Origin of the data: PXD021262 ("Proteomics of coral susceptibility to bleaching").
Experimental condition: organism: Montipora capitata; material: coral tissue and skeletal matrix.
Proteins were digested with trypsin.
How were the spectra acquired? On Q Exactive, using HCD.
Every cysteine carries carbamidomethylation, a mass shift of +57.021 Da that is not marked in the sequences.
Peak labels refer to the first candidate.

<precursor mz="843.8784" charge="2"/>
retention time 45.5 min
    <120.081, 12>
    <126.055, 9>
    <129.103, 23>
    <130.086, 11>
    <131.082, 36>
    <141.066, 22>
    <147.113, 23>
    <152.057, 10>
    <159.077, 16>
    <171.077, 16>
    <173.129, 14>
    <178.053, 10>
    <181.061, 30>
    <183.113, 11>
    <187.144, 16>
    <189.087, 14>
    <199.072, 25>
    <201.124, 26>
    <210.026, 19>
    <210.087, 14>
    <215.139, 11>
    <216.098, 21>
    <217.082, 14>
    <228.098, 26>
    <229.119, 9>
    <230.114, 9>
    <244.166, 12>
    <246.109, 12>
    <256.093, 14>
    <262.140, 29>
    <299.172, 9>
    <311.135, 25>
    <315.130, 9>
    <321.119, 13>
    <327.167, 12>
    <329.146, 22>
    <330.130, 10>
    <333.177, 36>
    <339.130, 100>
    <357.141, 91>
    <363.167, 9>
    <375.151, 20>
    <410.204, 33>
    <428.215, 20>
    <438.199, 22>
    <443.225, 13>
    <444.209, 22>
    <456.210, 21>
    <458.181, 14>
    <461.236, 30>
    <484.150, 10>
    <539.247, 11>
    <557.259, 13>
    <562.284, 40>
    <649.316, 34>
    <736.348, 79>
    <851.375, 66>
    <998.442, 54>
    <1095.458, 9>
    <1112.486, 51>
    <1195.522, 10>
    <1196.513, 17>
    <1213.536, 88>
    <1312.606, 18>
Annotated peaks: imm F at 120.081 | y1-H2O at 129.103 | y1-NH3 at 130.086 | internal-GT-CO at 131.082 | internal-GT-H2O at 141.066 | y1 at 147.113 | internal-GT at 159.077 | internal-TV-CO at 173.129 | internal-TV-H2O at 183.113 | a2 at 189.087 | b2-H2O at 199.072 | internal-TV at 201.124 | internal-TN at 216.098 | b2 at 217.082 | internal-TQ at 230.114 | a3 at 246.109 | b3-H2O at 256.093 | y2 at 262.140 | internal-QAD at 315.130 | y3 at 333.177 | b4-H2O at 357.141 | internal-TNF at 363.167 | b4 at 375.151 | y4-H2O at 443.225 | y4-NH3 at 444.209 | b5-H2O at 456.210 | y4 at 461.236 | b6-H2O at 557.259 | y5 at 562.284 | y6 at 649.316 | y7 at 736.348 | y8 at 851.375 | y9 at 998.442 | y10-NH3 at 1095.458 | y10 at 1112.486 | y11-H2O at 1195.522 | y11-NH3 at 1196.513 | y11 at 1213.536 | y12 at 1312.606
Best candidate: ESGTVTNFDSSTQADK
Probability correct: 99%
Not ruled out: none found
Modified residues: none
Elemental formula: C68H107N19O31
Calculated mass: 1685.7380 Da
Error: +2.5 ppm
Explained intensity: 69%
Cleavages seen: 13 of 15
Observed mass: 1685.742 Da